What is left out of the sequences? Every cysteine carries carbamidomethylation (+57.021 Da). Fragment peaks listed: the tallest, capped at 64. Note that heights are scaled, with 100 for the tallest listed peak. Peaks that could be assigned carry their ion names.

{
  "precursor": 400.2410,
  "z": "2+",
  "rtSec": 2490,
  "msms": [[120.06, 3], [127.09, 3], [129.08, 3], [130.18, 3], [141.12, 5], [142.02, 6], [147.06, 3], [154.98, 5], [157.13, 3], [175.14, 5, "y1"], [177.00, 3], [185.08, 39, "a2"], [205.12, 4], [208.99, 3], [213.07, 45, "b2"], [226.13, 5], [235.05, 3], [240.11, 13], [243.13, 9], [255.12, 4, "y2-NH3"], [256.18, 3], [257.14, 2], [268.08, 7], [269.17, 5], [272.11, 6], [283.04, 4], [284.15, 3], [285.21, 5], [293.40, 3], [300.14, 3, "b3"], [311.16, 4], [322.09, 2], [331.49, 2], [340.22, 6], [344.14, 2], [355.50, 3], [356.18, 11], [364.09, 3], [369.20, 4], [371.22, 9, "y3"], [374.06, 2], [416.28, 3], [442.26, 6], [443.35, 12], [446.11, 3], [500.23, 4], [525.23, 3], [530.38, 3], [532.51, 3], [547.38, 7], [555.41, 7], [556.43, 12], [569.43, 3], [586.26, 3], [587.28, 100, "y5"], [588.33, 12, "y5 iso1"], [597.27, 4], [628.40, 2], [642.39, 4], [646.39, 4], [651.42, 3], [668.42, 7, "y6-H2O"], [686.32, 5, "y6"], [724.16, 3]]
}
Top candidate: IVSEVPR
Match confidence: 99%
Molecular formula: C35H62N10O11 | Calculated mass: 798.4600 Da | Matched intensity: 49% | Bond coverage: 5 of 6 | Observed mass: 798.467 Da

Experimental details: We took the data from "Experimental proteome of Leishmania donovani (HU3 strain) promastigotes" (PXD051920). Sample source (organism): Leishmania donovani. Conditions of this sample: strain: HU3; material: promastigote cells; time: mid-logarithmic growth phase; medium: RPMI with 10% fetal bovine serum and hemin. The proteins underwent trypsin digestion. For these measurements the instrument was LTQ Orbitrap Velos. MS2 resolution: low (0.5 m/z tolerance).